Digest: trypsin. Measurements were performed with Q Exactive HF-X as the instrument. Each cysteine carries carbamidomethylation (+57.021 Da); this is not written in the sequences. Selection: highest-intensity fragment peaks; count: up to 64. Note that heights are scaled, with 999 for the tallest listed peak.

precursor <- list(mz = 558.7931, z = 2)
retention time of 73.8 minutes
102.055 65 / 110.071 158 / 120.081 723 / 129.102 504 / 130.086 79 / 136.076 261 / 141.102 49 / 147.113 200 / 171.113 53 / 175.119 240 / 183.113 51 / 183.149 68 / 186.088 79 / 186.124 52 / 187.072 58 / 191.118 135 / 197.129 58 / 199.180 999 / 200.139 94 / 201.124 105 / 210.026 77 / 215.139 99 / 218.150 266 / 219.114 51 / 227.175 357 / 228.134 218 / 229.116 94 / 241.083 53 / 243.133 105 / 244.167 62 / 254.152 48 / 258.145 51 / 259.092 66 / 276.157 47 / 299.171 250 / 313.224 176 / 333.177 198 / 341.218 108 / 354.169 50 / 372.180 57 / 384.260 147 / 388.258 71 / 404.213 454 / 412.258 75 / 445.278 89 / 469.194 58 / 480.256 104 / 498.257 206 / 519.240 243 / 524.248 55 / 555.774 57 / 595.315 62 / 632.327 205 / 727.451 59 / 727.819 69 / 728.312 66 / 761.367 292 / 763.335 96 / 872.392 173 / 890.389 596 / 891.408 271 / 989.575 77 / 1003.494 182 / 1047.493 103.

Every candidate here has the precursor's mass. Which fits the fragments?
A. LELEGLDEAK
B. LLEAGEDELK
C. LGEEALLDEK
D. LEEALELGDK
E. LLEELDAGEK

Choice E, LLEELDAGEK.

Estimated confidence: confident
Marked peaks: 147.113 = y1, 276.157 = y2, 333.177 = y3, 404.213 = y4, 519.240 = y5, 632.327 = y6, 761.367 = y7, 1003.494 = y9, 227.175 = b2, 129.102 = y1-H2O, 130.086 = y1-NH3, 258.145 = y2-H2O, 372.180 = y7-H2O(2+), 872.392 = y8-H2O, 199.180 = a2, 102.055 = immonium E